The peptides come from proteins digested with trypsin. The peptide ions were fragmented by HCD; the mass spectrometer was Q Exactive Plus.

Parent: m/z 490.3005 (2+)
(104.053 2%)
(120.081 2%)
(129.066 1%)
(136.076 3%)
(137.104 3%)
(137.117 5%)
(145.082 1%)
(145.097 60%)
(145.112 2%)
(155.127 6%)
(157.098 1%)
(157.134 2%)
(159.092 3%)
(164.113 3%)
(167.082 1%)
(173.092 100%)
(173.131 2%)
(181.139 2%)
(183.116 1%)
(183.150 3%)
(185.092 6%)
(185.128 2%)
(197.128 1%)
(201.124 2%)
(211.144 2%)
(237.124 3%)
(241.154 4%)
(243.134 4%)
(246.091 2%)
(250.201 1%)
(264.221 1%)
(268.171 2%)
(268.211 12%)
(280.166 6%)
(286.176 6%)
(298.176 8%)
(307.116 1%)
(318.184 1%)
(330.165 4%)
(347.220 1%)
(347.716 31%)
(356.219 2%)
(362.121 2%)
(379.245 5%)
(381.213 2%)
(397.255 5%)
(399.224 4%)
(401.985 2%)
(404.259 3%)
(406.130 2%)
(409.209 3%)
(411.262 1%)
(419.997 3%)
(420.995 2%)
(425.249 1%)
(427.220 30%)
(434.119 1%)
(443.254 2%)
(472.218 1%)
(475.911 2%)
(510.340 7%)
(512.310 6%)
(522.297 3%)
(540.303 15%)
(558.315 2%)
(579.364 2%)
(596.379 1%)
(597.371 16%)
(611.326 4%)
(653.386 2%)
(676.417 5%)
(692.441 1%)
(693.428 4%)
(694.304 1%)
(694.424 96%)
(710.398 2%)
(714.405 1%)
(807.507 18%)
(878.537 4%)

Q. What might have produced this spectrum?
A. TALPSLELK[Label:13C(6)15N(2)]
Reliability: 0.99

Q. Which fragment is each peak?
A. 137.117 (y1-H2O), 145.097 (a2), 155.127 (y1), 157.098 (int(PS-CO)), 157.134 (int(AL-CO)), 167.082 (int(PS-H2O)), 173.092 (b2), 173.131 (int(SL-CO)), 183.150 (int(LP-CO)), 185.092 (int(PS)), 185.128 (int(AL)), 201.124 (int(SL)), 211.144 (int(LP)), 243.134 (int(LE)), 250.201 (y2-H2O), 268.211 (y2), 280.166 (int(LPS-H2O)), 286.176 (b3), 298.176 (int(LPS)), 330.165 (int(SLE)), 347.716 (y6++), 356.219 (int(LEL)), 379.245 (y3-H2O), 397.255 (y3), 404.259 (y7++), 411.262 (int(LPSL)), 427.220 (int(PSLE)), 443.254 (int(SLEL)), 510.340 (y4), 540.303 (int(PSLEL)), 579.364 (y5-H2O), 597.371 (y5), 676.417 (y6-H2O), 694.424 (y6), 807.507 (y7), 878.537 (y8)

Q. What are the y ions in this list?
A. y1, y2, y3, y4, y5, y6, y7 and y8.